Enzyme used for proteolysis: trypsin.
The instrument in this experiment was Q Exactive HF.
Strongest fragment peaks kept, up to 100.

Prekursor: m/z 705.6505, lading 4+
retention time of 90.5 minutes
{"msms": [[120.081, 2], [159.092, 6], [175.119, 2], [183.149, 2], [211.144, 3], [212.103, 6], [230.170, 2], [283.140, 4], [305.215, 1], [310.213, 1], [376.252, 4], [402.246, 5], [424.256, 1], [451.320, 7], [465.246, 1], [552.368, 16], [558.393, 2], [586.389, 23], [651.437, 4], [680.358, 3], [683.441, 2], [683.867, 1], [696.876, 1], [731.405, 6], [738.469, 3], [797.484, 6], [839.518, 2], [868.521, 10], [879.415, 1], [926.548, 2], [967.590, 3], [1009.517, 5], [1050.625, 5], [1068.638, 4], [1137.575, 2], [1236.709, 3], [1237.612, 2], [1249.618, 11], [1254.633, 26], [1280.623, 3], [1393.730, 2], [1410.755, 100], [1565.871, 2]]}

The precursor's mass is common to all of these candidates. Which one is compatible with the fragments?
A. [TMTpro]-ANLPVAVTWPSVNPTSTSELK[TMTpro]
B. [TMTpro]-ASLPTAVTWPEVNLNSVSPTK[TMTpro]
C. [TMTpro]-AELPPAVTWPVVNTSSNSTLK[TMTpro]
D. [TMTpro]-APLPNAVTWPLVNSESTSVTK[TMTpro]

Chosen: D ([TMTpro]-APLPNAVTWPLVNSESTSVTK[TMTpro]).

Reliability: 99%
Interpreted peaks: 159.092: immonium W; 283.140: int(PNA); 305.215: whole tag; 310.213: int(PLV); 376.252: b1; 424.256: int(PLVN); 451.320: y1; 552.368: y2; 558.393: a3; 586.389: b3; 651.437: y3; 683.441: b4; 738.469: y4; 797.484: b5; 839.518: y5; 868.521: b6; 926.548: y6; 967.590: b7; 1050.625: b8-H2O; 1068.638: b8; 1236.709: b9-H2O; 1565.871: y12